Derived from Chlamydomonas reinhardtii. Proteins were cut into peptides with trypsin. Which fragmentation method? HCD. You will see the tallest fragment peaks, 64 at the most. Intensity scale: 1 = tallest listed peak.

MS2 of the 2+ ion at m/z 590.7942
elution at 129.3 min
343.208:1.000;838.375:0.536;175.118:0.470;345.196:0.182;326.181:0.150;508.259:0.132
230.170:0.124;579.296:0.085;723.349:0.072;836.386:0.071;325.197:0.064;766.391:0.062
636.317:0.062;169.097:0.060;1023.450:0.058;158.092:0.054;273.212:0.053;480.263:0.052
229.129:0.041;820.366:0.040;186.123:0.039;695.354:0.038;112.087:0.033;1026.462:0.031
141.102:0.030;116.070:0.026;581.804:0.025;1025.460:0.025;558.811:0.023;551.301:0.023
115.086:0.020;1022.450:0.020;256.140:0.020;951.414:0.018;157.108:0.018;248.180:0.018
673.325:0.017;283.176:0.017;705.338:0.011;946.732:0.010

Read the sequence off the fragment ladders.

The neutral mass calculated from the precursor m/z 590.7942 and charge 2+ is 1179.574 Da.

y series, read from the C-terminus, beginning at water plus a proton (19.018):
y1 175.118: +156.100 = R
y3 343.208: +168.090 = a gap consistent with A + P
y(n) 673.325: +330.117 = unidentified residues
y(n) 836.386: +163.061 = Y
Intact peptide (MH+) less the final y ion: 344.20 = D with the terminal +229.16

Starting from a proton (1.007), the b series reads from the N-terminus:
b1 345.196: +344.189 = D with the terminal +229.16
b2 508.259: +163.063 = Y
b3 579.296: +71.037 = A
b4 636.317: +57.021 = G
b5 723.349: +87.032 = S
b6 838.375: +115.026 = D
Last b ion to whole peptide (MH+, less water): 324.20 = unidentified residues

These singly charged ions give only part of the sequence: [TMT6plex]-DYAGSD<gap 168.090>R.

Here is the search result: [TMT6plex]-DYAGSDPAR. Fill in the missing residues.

PA weighs 168.090, for the gap of 168.090.
Total: 1179.572 Da calculated, 1179.574 Da from the precursor.

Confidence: confident
Peak annotations: immonium R-NH3 (112.087), int(PA-CO) (141.102), y1-H2O (157.108), y1-NH3 (158.092), int(PA) (169.097), y1 (175.118), y2-NH3 (229.129), cleaved tag (230.170), y3-H2O (325.197), y3-NH3 (326.181), y3 (343.208), b1 (345.196), a2 (480.263), b2 (508.259), a3 (551.301), b3 (579.296), b4 (636.317), y7 (673.325), a5 (695.354), b5-H2O (705.338), b5 (723.349), b6-H2O (820.366), y8 (836.386), b6 (838.375)